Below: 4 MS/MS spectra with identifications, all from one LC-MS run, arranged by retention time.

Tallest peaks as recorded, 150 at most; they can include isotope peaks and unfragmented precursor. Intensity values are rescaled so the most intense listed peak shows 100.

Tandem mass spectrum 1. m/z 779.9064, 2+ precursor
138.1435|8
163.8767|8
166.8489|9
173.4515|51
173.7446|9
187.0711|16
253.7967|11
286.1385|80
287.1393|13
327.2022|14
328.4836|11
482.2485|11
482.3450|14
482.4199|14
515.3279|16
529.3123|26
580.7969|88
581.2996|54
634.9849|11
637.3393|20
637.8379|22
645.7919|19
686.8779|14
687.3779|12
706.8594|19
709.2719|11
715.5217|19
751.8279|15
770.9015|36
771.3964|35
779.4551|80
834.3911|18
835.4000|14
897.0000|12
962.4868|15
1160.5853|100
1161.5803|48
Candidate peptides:
#1 GEVLPTKGNKEGSDK - 90%
Modified residues: none; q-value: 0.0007
Peak annotations: y11 = 1160.5853, y11^2+ = 580.7969, b3 = 286.1385, y11^2+ M+1 = 581.2996, y11 M+1 = 1161.5803, prec-18^2+ = 770.9015, prec-18^2+ M+1 = 771.3964, y12^2+ M+1 = 637.8379, y12^2+ = 637.3393, y8 = 834.3911, b2 = 187.0711, y9 = 962.4868, y8 M+1 = 835.4000, y13^2+ = 686.8779, PTK internal = 327.2022, b3 M+1 = 287.1393, y13^2+ M+1 = 687.3779

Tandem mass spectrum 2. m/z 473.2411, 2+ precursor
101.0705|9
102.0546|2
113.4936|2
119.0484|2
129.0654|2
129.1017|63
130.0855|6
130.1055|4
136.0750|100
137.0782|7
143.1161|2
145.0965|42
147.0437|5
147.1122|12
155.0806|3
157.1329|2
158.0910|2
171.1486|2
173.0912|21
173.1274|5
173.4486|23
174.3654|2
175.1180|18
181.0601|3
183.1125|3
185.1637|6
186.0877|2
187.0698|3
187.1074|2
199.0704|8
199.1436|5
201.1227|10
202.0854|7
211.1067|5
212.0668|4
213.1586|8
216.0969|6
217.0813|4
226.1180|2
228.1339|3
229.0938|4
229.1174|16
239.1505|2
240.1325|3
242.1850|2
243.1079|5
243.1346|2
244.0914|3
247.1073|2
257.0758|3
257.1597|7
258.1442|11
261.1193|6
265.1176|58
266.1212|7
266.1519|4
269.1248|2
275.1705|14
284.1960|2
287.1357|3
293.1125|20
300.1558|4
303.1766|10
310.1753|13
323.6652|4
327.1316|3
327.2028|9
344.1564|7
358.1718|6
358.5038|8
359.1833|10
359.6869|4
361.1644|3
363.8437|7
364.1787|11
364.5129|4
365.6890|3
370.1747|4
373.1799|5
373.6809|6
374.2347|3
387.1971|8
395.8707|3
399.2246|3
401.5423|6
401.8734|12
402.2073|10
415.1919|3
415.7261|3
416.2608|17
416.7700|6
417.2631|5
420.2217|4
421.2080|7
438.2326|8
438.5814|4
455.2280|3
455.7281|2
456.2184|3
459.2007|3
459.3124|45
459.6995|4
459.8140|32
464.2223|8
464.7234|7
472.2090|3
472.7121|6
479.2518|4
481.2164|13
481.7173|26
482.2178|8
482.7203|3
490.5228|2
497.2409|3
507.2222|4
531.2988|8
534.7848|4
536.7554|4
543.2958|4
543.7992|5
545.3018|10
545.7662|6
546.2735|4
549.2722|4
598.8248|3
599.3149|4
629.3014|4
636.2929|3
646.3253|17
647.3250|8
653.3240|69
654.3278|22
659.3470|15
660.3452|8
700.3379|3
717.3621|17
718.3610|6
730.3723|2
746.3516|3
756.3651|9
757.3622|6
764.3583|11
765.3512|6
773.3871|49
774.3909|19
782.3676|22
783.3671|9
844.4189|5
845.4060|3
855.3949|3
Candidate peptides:
#1 TANNELQR - 99%
Modified residues: none; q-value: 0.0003
Peak annotations: y6 = 773.3871, a2 = 145.0965, b2 = 173.0912, y6 M+1 = 774.3909, y1 = 175.1180, y3 = 416.2608, y5 = 659.3470, y4 = 545.3018, y2 = 303.1766, y6-17 = 756.3651, Q immonium = 101.0705, y6^2+ = 387.1971, y5 M+1 = 660.3452, y6-17 M+1 = 757.3622, y3 M+1 = 417.2631, y7 = 844.4189, b2-18 = 155.0806, b3 = 287.1357, E immonium = 102.0546, b3-18 = 269.1248, y1-17 = 158.0910

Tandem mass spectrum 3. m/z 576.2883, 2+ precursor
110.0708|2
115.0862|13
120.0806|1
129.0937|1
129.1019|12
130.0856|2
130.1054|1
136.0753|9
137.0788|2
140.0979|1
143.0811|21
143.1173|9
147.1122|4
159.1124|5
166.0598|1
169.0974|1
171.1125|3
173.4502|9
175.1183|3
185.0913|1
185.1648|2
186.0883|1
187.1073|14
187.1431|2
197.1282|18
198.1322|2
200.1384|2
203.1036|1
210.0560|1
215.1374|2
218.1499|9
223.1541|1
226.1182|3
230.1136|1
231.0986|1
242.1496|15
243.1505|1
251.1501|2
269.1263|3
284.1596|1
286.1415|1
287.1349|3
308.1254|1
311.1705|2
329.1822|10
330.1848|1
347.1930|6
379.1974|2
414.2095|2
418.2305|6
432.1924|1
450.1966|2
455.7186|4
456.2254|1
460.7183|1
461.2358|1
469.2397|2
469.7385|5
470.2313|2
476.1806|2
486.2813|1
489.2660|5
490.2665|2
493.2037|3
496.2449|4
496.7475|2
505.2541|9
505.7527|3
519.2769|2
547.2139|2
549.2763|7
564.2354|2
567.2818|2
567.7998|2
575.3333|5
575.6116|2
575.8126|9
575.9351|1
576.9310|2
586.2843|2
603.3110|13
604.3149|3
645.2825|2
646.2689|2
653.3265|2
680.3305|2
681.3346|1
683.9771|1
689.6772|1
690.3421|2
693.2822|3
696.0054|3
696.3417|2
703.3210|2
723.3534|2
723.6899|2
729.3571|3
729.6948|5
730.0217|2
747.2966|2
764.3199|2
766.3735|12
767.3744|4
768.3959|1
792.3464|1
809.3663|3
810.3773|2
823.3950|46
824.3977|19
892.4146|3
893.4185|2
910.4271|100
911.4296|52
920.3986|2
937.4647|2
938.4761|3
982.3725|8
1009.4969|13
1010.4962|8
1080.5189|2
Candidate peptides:
#1 AAVSGYNAAEAK - 99%
Modified residues: none; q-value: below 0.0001; Source protein: Homoserine dehydrogenase (CLOSTASPAR_00927, C0CVC4)
Peak annotations: y9 = 910.4271, y9 M+1 = 911.4296, y8 = 823.3950, b2 = 143.0811, y8 M+1 = 824.3977, b3 = 242.1496, VS internal = 187.1073, y10 = 1009.4969, a2 = 115.0862, y6 = 603.3110, y7 = 766.3735, y1-18 = 129.1019, b4 = 329.1822, AV-28 internal = 143.1173, Y immonium = 136.0753, y10^2+ = 505.2541, y2 = 218.1499, y10 M+1 = 1010.4962, y4 = 418.2305, y3 = 347.1930, VS-28 internal = 159.1124, y5 = 489.2660, y1 = 147.1122, y7 M+1 = 767.3744, y10-18^2+ = 496.2449, y9^2+ = 455.7186, y6 M+1 = 604.3149, AV internal = 171.1125, y9-18 = 892.4146, y10^2+ M+1 = 505.7527, y9-18 M+1 = 893.4185, y5 M+1 = 490.2665, Y immonium M+1 = 137.0788, prec-18^2+ = 567.2818, y6-17 = 586.2843, b4-18 = 311.1705, y10-18^2+ M+1 = 496.7475, y2-18 = 200.1384, y1-17 = 130.0856, b3 M+1 = 243.1505, b4 M+1 = 330.1848, NA internal = 186.0883, y1-18 M+1 = 130.1054, SGY internal = 308.1254, VS-18 internal = 169.0974

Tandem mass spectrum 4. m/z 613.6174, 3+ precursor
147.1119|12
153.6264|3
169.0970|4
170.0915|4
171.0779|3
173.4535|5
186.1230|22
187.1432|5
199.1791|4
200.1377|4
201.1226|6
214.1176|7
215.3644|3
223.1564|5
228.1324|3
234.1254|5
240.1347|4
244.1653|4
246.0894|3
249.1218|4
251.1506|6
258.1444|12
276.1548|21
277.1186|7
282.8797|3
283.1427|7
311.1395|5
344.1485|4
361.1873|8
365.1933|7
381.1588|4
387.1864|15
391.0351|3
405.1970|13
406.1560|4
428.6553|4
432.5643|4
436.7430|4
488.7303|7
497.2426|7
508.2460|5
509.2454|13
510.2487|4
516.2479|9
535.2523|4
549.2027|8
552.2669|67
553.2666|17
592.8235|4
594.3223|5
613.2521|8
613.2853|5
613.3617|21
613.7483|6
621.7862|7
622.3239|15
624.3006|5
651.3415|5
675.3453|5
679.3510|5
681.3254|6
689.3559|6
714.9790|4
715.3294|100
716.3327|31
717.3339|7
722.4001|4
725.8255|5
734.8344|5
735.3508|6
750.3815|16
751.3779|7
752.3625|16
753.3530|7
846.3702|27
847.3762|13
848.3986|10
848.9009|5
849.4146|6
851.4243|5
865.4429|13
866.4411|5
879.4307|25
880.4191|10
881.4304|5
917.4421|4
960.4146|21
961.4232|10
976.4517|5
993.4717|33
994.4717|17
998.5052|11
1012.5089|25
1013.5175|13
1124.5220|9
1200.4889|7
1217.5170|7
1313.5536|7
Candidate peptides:
#1 GSNIHIGAENMYFEEK - 99%
Modified residues: none; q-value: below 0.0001; Source protein: Triosephosphate isomerase (tpiA, C0CYP1)
Peak annotations: y5 = 715.3294, y4 = 552.2669, b10 = 993.4717, y5 M+1 = 716.3327, y6 = 846.3702, b9 = 879.4307, y2 = 276.1548, y7 = 960.4146, b10 M+1 = 994.4717, y4 M+1 = 553.2666, b8 = 750.3815, y3-18 = 387.1864, b6 = 622.3239, y3 = 405.1970, y6 M+1 = 847.3762, b5 = 509.2454, y1 = 147.1119, y2-18 = 258.1444, y7 M+1 = 961.4232, b11 = 1124.5220, y11-17 = 1313.5536, b10-17^2+ = 488.7303, b10^2+ = 497.2426, FE internal = 277.1186, YF-28 internal = 283.1427, NIH internal = 365.1933, y5 M+2 = 717.3339, y10-17 = 1200.4889, y10 = 1217.5170, b8 M+1 = 751.3779, IH internal = 251.1506, b7 = 679.3510, b10-17 = 976.4517, IH-28 internal = 223.1564, y12-17^2+ = 725.8255, YF internal = 311.1395, NI-28 internal = 200.1377, b5 M+1 = 510.2487, FE-28 internal = 249.1218, NM internal = 246.0894, NI internal = 228.1324

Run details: Experimental condition: material: cell lysate; treatment: vehicle (DMSO); time: 4 h. Peptides were generated by digestion with trypsin. These spectra were measured on Orbitrap Fusion.